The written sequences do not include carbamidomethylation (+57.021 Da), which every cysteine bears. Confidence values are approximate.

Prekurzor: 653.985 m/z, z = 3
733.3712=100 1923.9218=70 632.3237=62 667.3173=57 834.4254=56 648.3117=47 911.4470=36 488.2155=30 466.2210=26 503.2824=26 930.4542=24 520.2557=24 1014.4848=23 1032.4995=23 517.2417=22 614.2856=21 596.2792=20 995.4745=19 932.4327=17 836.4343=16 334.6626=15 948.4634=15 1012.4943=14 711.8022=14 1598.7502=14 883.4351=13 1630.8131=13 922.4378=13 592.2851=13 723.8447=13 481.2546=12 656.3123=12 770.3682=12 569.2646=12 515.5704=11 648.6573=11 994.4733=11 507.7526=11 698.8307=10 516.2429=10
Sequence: FPVHDAPFTNTTEVQEK, 0.99
Molecular formula: C88H130N22O29 | Calculated monoisotopic mass: 1958.9374 Da
Fragment matches: y(8)-NH3++ (466.2210) | b(4) (481.2546) | y(4) (503.2824) | b(5) (596.2792) | b(11)++ (614.2856) | y(5) (632.3237) | prec-NH3+++ (648.3117) | b(12)-NH3++ (656.3123) | b(6) (667.3173) | y(6) (733.3712) | b(14)-NH3++ (770.3682) | y(7) (834.4254) | b(8) (911.4470) | y(8)-H2O (930.4542) | y(8) (948.4634) | b(9)-H2O (994.4733) | b(9) (1012.4943) | y(14)-H2O (1598.7502)

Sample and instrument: Organism: Mus musculus. Recorded for this sample: material: sperm from caudal epididymis; time: 8 weeks old; multiplexed genotypes: Tmem232 knockout and wild type. The sample was digested using trypsin. Tandem mass spectra were obtained on timsTOF Pro. These are deconvoluted peaks, so an ion of higher charge, the precursor included, can appear at its 1+ m/z.